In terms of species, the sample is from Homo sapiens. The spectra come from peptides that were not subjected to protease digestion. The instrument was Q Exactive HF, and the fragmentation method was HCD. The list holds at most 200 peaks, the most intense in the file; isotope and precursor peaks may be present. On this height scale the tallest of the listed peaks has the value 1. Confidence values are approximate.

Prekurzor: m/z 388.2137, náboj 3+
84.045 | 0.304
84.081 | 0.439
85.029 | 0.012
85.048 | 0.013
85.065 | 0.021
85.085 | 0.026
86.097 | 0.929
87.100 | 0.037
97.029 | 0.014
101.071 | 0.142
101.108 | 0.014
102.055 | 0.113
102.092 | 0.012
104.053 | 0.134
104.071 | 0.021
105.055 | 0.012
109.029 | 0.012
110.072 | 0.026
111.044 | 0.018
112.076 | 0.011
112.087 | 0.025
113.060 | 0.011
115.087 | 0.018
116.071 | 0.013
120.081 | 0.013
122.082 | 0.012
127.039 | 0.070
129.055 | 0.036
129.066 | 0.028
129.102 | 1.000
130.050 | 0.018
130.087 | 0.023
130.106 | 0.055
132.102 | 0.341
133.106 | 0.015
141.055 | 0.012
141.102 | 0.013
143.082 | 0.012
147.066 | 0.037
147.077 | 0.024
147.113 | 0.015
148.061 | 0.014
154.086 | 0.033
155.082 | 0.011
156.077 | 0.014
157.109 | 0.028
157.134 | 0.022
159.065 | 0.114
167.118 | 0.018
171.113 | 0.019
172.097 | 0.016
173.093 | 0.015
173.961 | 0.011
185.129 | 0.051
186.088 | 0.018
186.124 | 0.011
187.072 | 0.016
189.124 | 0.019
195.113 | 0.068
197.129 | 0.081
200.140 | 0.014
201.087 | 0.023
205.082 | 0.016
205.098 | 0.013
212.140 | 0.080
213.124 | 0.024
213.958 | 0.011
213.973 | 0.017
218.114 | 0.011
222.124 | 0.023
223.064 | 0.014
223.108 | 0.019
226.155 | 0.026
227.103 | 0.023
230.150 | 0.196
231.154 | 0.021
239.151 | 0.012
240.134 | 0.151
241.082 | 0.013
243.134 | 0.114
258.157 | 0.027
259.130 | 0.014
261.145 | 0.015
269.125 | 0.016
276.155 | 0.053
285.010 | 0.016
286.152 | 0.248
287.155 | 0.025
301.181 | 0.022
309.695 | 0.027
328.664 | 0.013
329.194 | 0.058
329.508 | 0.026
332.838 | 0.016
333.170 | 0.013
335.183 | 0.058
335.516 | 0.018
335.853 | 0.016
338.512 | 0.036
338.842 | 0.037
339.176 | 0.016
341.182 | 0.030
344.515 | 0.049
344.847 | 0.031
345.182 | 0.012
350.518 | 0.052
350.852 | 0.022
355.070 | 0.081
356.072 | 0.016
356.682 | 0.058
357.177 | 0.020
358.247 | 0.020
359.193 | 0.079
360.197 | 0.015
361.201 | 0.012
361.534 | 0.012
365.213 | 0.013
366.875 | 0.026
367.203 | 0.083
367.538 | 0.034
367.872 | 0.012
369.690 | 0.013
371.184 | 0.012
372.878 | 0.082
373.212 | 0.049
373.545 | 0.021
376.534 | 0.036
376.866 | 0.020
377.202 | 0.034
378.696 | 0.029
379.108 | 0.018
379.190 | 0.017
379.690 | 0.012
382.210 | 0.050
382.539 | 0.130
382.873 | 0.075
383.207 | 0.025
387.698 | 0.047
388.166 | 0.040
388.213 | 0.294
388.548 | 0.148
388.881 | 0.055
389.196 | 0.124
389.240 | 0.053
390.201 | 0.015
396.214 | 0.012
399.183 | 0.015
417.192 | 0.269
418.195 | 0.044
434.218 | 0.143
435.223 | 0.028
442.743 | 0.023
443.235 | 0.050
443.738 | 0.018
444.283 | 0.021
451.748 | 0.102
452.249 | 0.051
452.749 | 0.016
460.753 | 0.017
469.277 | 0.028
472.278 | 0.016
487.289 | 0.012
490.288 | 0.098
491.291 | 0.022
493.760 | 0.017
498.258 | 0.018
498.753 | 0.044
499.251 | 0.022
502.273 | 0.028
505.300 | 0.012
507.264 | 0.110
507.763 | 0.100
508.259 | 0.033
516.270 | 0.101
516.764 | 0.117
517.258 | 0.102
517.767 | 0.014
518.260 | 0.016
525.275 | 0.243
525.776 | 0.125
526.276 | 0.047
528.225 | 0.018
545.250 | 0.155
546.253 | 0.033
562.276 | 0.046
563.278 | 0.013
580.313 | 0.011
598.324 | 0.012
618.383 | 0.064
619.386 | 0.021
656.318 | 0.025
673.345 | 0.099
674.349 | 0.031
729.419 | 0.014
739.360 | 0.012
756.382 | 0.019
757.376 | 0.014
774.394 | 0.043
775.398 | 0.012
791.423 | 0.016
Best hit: REMQKTKEL
Confidence in the match: secure, 99%
Other candidates: none in contention
Formula: C48H87N15O16S; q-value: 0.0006; Species: Homo sapiens; Order not fixed by the main ion series: R1-E2
Identified fragments:
Imm-L/I 86.097
Imm-K-NH3 84.081
y1 132.102
Imm-E-H2O 84.045
parent+++ 388.213
b3 417.192
b2 286.152
b4 545.250
parent+++ iso1 388.548
Imm-Q 101.071
Imm-M 104.053
parent-NH3+++ 382.539
y2-H2O 243.134
Imm-E 102.055
b8-H2O++ 507.264
b7++ 451.748
a4 517.258
b8++ 516.270
b8-H2O++ iso1 507.763
b5 673.345
y4 490.288
internal TKE 359.193
parent-NH3+++ iso1 382.873
y5 618.383
parent+++ iso2 388.881
b7++ iso1 452.249
parent-H2O+++ 382.210
b7-NH3++ 443.235
b3 iso1 418.195
b6 774.394
Imm-L/I iso1 87.100
b4 iso1 546.253
b5 iso1 674.349
internal TKE-H2O 341.182
b6-H2O++ 378.696
y5++ 309.695
a2 258.157
Imm-R-NH3 112.087
b5-NH3 656.318
b2 iso1 287.155
parent-NH3+++ iso2 383.207
b7-H2O++ 442.743
y4 iso1 491.291
y5-NH3++ 301.181
y5 iso1 619.386
internal KTK 358.247
b6-H2O 756.382
b4-NH3 528.225
b7-NH3++ iso1 443.738
b6-NH3++ 379.190
a4 iso1 518.260
y4-H2O 472.278
b7++ iso2 452.749
b2-NH3 269.125
b3-H2O 399.183
y2 261.145
internal TKE iso1 360.197
y1 iso1 133.106
y6-NH3 729.419
Imm-K 101.108
Imm-E-H2O iso1 85.048
b5-NH3++ 328.664
y6-NH3++ 365.213
internal KTKE 487.289
b6-NH3++ iso1 379.690
Imm-M iso1 105.055
b6 iso1 775.398